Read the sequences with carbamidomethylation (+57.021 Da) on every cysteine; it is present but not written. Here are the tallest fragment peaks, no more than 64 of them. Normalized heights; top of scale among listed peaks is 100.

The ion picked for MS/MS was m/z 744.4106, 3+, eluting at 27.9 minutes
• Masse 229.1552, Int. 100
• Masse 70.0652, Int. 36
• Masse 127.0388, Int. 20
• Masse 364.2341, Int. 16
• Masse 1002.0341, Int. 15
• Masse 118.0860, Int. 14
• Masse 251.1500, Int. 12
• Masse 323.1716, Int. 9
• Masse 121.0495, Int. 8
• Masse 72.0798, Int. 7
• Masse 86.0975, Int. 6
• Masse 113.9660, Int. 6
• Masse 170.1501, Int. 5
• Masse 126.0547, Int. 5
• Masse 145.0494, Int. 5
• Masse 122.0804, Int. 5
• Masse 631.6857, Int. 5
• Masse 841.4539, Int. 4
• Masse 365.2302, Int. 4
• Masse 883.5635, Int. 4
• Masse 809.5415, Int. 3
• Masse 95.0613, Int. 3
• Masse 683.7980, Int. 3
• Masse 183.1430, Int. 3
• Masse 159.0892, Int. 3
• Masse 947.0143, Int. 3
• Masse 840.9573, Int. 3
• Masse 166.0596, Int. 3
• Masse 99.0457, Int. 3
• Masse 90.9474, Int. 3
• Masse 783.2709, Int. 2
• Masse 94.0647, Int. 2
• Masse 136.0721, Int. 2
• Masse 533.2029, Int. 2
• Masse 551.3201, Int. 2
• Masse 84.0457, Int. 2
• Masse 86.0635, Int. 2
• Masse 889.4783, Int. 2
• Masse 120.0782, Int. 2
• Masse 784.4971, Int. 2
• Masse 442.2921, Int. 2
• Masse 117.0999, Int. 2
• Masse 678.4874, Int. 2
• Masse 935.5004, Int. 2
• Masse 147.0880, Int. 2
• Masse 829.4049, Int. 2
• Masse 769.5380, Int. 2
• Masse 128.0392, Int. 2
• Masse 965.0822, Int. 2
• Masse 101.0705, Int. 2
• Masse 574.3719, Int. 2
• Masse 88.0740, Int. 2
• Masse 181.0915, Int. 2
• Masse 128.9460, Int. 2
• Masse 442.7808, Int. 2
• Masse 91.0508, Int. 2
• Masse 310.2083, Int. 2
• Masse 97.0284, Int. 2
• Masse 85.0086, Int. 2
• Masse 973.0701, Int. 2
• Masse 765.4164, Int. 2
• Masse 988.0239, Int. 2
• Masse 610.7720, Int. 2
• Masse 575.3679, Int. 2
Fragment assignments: 229.1552 = y2, 551.3201 = y5, 251.1500 = b2, 364.2341 = b3, 574.3719 = b5, 784.4971 = b7, 883.5635 = b8, 442.2921 = b8++, 840.9573 = b14++, 889.4783 = b15++, 1002.0341 = b17++, 323.1716 = internal QPP, 70.0652 = imm(P), 72.0798 = imm(V), 84.0457 = imm(Q-NH3), 86.0975 = imm(L/I), 101.0705 = imm(Q), 159.0892 = imm(W), 841.4539 = b14++ isotope
Assignment: LHLPLPLVQSWMHQPPQPL (80%)
Measured neutral mass: 2230.210 Da

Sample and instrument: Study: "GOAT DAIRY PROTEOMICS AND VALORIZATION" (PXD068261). This one is from Capra hircus. Sample details: strain: Murciano-Granadina; material: mature milk whey; time: full lactation; method: reversed-phase LC-MS/MS, positive mode, Q-TOF. The peptides result from digestion with trypsin.